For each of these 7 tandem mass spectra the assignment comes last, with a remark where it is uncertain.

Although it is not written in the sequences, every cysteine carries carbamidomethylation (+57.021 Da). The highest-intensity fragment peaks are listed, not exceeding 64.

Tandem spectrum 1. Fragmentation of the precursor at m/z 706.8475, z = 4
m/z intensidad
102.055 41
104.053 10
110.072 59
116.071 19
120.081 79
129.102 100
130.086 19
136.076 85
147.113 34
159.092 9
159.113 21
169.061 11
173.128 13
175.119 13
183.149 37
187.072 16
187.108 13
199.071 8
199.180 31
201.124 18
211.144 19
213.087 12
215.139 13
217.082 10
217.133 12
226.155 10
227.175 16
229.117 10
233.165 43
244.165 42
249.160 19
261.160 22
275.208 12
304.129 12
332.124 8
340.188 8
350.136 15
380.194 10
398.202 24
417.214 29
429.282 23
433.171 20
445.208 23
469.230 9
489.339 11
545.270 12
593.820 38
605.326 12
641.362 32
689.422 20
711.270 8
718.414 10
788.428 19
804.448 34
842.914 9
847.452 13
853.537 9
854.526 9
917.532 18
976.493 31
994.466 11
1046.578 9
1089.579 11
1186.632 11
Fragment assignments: 147.113 (y1 +K), 244.165 (y2 +P), 429.282 (y4 +GK), 641.362 (y6 +PD), 788.428 (y7 +F), 842.914 (y15^2+), 994.466 (y18^2+ +TSD), 187.072 (b2 +EG), 350.136 (b3 +Y), 129.102 (y1-H2O), 130.086 (y1-NH3), 226.155 (y2-H2O), 169.061 (b2-H2O), 332.124 (b3-H2O), 445.208 (b4-H2O), 102.055 (a1), 398.202 (int PDGK), 104.053 (imm(M)), 110.072 (imm(H)), 120.081 (imm(F)), 136.076 (imm(Y))
Best candidate: EGYILFITSDHGNAEEMKFPDGKPK as its M+1 isotope (90%)
Monoisotopic mass: 2822.3585 Da
From protein: 2,3-bisphosphoglycerate-independent phosphoglycerate mutase (emp-6, Q7S5B2)
Precursor neutral mass: 2823.361 Da (M+1 peak)
Residues the ladder does not order: E1-G2, I4-I7, T8-D10, H11-K18, P20-D21, G22-K23

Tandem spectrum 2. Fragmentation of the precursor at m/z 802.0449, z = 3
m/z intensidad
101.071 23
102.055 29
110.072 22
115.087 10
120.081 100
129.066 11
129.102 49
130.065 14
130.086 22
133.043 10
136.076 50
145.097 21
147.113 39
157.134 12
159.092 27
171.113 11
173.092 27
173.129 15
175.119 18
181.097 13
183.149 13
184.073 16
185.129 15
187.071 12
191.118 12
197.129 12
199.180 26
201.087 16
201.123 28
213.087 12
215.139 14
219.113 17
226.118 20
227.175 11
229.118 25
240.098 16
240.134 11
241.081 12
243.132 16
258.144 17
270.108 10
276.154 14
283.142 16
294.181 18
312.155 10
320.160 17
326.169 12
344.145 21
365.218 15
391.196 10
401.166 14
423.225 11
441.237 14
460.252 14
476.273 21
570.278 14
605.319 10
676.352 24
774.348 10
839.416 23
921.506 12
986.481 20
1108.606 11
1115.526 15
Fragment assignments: 147.113 (y1 +K), 276.154 (y2 +E), 476.273 (y4 +SI), 605.319 (y5 +E), 676.352 (y6 +A), 839.416 (y7 +Y), 986.481 (y8 +F), 1115.526 (y9 +E), 173.092 (b2 +TA), 320.160 (b3 +F), 391.196 (b4 +A), 129.102 (y1-H2O), 130.086 (y1-NH3), 258.144 (y2-H2O), 145.097 (a2), 441.237 (int EPTL), 570.278 (int PTLEE), 101.071 (imm(Q)), 102.055 (imm(E)), 120.081 (imm(F)), 136.076 (imm(Y))
Best candidate: TAFAEPTLEEQAEFYAESIEK as its M+1 isotope (90%) / TAFAEPTLEEQ(+0.98)AEFYAESIEK (5%)
The extra dalton could be deamidation or an isotope peak.
Monoisotopic mass: 2402.1166 Da
From protein: Small ribosomal subunit protein uS2m (mrp4, V5ILE0)
Precursor neutral mass: 2403.113 Da (M+1 peak)
Residues the ladder does not order: T1-A2, E5-A12, S18-I19

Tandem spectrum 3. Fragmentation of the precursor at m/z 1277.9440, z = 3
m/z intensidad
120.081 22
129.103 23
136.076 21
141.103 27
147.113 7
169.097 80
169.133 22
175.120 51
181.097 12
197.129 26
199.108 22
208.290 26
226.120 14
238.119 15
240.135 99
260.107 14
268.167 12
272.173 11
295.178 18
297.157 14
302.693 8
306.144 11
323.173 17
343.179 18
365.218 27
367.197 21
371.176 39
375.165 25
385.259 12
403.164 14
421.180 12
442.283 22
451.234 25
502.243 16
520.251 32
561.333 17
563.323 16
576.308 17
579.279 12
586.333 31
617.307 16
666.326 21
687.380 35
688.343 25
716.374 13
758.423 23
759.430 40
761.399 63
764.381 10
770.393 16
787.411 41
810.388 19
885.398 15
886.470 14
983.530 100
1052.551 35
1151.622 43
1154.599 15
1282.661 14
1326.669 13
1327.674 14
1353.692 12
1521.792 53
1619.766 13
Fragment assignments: 175.120 (y1 +R), 385.259 (y3 +PI), 442.283 (y4 +G), 586.333 (y6 +GS), 687.380 (y7 +T), 758.423 (y8 +A), 886.470 (y9 +Q), 983.530 (y10 +P), 1619.766 (y16), 810.388 (y16^2+), 1052.551 (y11-H3PO4), 1151.622 (y12-H3PO4), 576.308 (y12-H3PO4^2+), 1282.661 (y13-H3PO4), 1353.692 (y14-H3PO4), 1521.792 (y16-H3PO4), 761.399 (y16-H3PO4^2+), 226.120 (int GPA), 240.135 (int PAA), 268.167 (int APV), 297.157 (int PAQ), 323.173 (int PGPA), 365.218 (int PAPV), 367.197 (int PTPA), 371.176 (int PAAM), 451.234 (int PGPAQ), 563.323 (int PTPAPV), 120.081 (imm(F)), 759.430 (y8 iso1)
Best candidate: FDGFT(+79.97)PTPAPVPVPGPAQSPAVPAAMVS(+79.97)PQATGSGPIR as its M+2 isotope (40%) / FDGFTPTPAPVPVPGPAQS(+79.97)PAVPAAMVS(+79.97)PQATGSGPIR as its M+2 isotope (25%) / FDGFTPT(+79.97)PAPVPVPGPAQSPAVPAAMVS(+79.97)PQATGSGPIR as its M+2 isotope (20%)
Localization is not certain.
From protein: EF hand domain-containing protein (NCU09469, Q7SC12)
Precursor neutral mass: 3830.810 Da (M+2 peak)

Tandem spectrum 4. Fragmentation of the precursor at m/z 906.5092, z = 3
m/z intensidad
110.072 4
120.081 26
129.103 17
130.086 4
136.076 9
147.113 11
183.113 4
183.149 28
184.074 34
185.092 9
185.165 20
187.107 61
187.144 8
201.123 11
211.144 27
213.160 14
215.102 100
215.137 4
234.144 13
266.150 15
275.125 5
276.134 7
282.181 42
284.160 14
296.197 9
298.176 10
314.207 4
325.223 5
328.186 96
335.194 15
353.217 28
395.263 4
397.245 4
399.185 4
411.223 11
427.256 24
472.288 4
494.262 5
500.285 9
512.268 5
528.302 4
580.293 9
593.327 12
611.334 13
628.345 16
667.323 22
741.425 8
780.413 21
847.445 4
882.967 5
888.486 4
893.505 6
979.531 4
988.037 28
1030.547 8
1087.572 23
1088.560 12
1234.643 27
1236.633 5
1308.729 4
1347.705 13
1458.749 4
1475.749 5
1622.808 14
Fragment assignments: 147.113 (y1 +K), 234.144 (y2 +S), 335.194 (y3 +T), 580.293 (y6 +SSA), 667.323 (y7 +S), 780.413 (y8 +L), 893.505 (y9 +L), 1030.547 (y10 +H), 1087.572 (y11 +G), 1234.643 (y12 +F), 1347.705 (y13 +I), 847.445 (y16^2+ +AFQ), 882.967 (y17^2+ +A), 988.037 (y19^2+ +PL), 215.102 (b2 +DV), 328.186 (b3 +I), 427.256 (b4 +V), 528.302 (b5 +T), 129.103 (y1-H2O), 130.086 (y1-NH3), 1458.749 (y14-NH3), 979.531 (y19-NH3^2+), 611.334 (b6-H2O), 187.107 (a2), 183.113 (int VT-H2O), 183.149 (int LP-CO), 185.165 (int VI-CO), 187.144 (int TL-CO), 201.123 (int VT), 211.144 (int LP), 213.160 (int VI), 215.137 (int TL), 276.134 (int FQ), 282.181 (int PLA), 296.197 (int IVT-H2O), 314.207 (int IVT), 353.217 (int PLAA), 395.263 (int LPLA), 500.285 (int PLAAF), 628.345 (int PLAAFQ), 110.072 (imm(H)), 120.081 (imm(F))
Best candidate: DVIVTTLPLAAFQIFGHLLSSSATSK as its M+1 isotope (99%)
Monoisotopic mass: 2715.4847 Da
From protein: ER to Golgi transporter (NCU05453, Q1K8R1)
Precursor neutral mass: 2716.506 Da (M+1 peak)
Residues the ladder does not order: D1-V2, T6-L7, P8-L9, A11-Q13, S21-A23

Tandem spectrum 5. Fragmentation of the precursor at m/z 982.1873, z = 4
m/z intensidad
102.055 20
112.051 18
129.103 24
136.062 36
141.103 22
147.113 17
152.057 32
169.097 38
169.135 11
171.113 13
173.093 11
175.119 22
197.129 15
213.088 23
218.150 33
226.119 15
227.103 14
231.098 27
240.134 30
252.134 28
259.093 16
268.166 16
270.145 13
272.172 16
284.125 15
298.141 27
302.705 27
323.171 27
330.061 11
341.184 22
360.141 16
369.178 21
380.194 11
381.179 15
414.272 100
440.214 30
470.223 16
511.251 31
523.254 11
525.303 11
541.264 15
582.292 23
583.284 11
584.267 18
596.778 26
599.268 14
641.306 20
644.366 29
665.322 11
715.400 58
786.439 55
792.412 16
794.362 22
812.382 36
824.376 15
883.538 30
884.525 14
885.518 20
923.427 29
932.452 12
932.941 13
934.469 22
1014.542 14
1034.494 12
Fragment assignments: 147.113 (y1 +K), 218.150 (y2 +A), 414.272 (y4 +PV), 644.366 (y6 +TE), 715.400 (y7 +A), 786.439 (y8 +A), 885.518 (y9 +V), 1014.542 (y10 +E), 169.097 (b2 +AP), 298.141 (b3 +E), 369.178 (b4 +A), 440.214 (b5 +A), 511.251 (b6 +A), 582.292 (b7 +A), 812.382 (b9 +TE), 129.103 (y1-H2O), 525.303 (y5-H2O), 824.376 (y16-NH3^2+), 665.322 (b8-H2O), 794.362 (b9-H2O), 141.103 (a2), 270.145 (a3), 341.184 (a4), 169.135 (int PV-CO), 171.113 (int VA), 173.093 (int AT), 197.129 (int PV), 213.088 (int TE-H2O), 227.103 (int PE), 231.098 (int TE), 240.134 (int PAA), 259.093 (int EE), 268.166 (int PVA), 360.141 (int TEE), 470.223 (int PATEA), 541.264 (int PATEAA), 599.268 (int PAATEE), 102.055 (imm(E))
Best candidate: APEAAAATEPATEAAAET(+79.97)PATEET(+79.97)PAATEEVAATEPVAK as its M+1 isotope (30%) / APEAAAATEPATEAAAET(+79.97)PATEETPAAT(+79.97)EEVAATEPVAK as its M+1 isotope (20%) / APEAAAATEPATEAAAETPATEET(+79.97)PAAT(+79.97)EEVAATEPVAK as its M+1 isotope (15%) / APEAAAATEPATEAAAETPAT(+79.97)EET(+79.97)PAATEEVAATEPVAK as its M+1 isotope (5%) / other (30%)
Localization is not certain.
Precursor neutral mass: 3924.720 Da (M+1 peak)

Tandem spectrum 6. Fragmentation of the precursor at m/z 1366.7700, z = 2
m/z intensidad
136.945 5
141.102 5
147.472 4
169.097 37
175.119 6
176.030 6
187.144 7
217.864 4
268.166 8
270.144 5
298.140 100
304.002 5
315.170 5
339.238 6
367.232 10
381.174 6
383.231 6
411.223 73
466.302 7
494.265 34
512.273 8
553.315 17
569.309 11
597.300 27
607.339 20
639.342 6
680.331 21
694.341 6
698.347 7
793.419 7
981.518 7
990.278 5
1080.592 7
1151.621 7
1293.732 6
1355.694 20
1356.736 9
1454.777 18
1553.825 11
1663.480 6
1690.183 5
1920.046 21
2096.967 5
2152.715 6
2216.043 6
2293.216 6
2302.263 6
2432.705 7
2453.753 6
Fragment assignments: 175.119 (y1 +R), 639.342 (y5), 981.518 (y9), 1080.592 (y10 +V), 1151.621 (y11 +A), 1355.694 (y13 +GF), 1454.777 (y14 +V), 1553.825 (y15 +V), 1920.046 (y19), 383.231 (b4), 512.273 (b5 +E), 494.265 (b5-H2O), 607.339 (b6-H2O), 793.419 (b7-H2O), 187.144 (a2), 1356.736 (precursor-H2O^2+), 367.232 (int PLGV), 411.223 (int IPAE), 597.300 (int PAELW)
Best candidate: TIPAELWPLGVVVGFAVSAAIYSITR as its M+2 isotope (90%)
Monoisotopic mass: 2729.5156 Da
From protein: NADH-ubiquinone reductase complex 1 MLRQ subunit (NCU06740, Q1K8U3)
Precursor neutral mass: 2731.525 Da (M+2 peak)
Residues the ladder does not order: T1-A4, L6-W7, P8-V11, G14-F15, S18-I21, Y22-T25

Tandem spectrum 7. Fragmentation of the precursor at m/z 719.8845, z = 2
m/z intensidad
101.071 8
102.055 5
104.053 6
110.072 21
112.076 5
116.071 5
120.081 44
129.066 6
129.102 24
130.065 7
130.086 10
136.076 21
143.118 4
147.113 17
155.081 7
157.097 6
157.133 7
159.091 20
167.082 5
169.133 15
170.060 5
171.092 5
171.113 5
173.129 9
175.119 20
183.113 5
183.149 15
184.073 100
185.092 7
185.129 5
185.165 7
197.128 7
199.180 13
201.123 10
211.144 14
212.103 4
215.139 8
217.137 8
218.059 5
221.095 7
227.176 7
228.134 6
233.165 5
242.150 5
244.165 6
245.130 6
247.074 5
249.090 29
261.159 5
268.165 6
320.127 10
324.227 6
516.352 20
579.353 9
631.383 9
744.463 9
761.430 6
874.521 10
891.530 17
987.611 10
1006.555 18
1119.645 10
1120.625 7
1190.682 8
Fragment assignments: 175.119 (y1 +R), 631.383 (y5), 744.463 (y6 +I), 891.530 (y7 +F), 1006.555 (y8 +D), 1119.645 (y9 +L), 1190.682 (y10 +A), 249.090 (b2 +M(+15.99)T), 320.127 (b3 +A), 185.092 (b2-CH4SO), 221.095 (a2), 104.053 (imm(M)), 120.081 (imm(F))
Best candidate: M(+15.99)TALDFID(+14.02)TLIR (45%) / M(+15.99)TALDFIDTLIR(+14.02) (5%) / other (50%)
Localization is not certain.
Precursor neutral mass: 1437.754 Da

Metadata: In terms of species, the sample is from Neurospora crassa. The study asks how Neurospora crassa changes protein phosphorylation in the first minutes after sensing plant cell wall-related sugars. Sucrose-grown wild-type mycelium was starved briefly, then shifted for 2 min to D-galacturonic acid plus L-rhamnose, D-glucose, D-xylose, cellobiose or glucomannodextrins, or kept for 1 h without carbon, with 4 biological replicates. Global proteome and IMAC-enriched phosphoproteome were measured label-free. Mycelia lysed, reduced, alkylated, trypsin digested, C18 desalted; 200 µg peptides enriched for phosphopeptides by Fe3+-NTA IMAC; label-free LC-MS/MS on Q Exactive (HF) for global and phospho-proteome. The protein sample was treated with trypsin for digestion.